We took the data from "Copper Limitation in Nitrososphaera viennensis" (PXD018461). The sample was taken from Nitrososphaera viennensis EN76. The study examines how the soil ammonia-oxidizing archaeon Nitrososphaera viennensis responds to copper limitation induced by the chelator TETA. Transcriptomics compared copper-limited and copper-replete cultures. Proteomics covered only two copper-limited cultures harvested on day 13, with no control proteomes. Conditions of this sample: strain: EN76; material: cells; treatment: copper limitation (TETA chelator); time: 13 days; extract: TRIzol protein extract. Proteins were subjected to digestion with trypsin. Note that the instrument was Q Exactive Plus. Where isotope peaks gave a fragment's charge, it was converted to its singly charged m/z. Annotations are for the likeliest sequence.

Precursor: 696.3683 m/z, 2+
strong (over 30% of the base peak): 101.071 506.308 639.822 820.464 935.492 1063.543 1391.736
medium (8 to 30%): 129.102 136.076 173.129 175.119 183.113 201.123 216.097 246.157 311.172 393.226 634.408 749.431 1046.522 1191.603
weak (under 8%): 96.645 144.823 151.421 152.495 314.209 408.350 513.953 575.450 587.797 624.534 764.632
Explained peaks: 175.119 (y1+ +R) | 246.157 (y2+ +A) | 393.226 (y3+ +F) | 506.308 (y4+ +I) | 634.408 (y5+ +K) | 749.431 (y6+ +D) | 820.464 (y7+ +A) | 935.492 (y8+ +D) | 1063.543 (y9+ +Q) | 1191.603 (y10+ +Q) | 639.822 (y11++ +S) | 201.123 (b2+ +LS) | 1046.522 (y9-NH3+) | 587.797 (y10-NH3++) | 183.113 (b2-H2O+) | 311.172 (b3-H2O+) | 173.129 (a2+) | 216.097 (internal-SQ) | 101.071 (immonium Q)
Best hit: LSQQDADKIFAR (confidence 0.99)
Modifications: none | Theoretical neutral mass: 1390.7205 Da | Mass error: +1.1 ppm | Bonds covered: 11 of 11 | Protein's organism: Nitrososphaera viennensis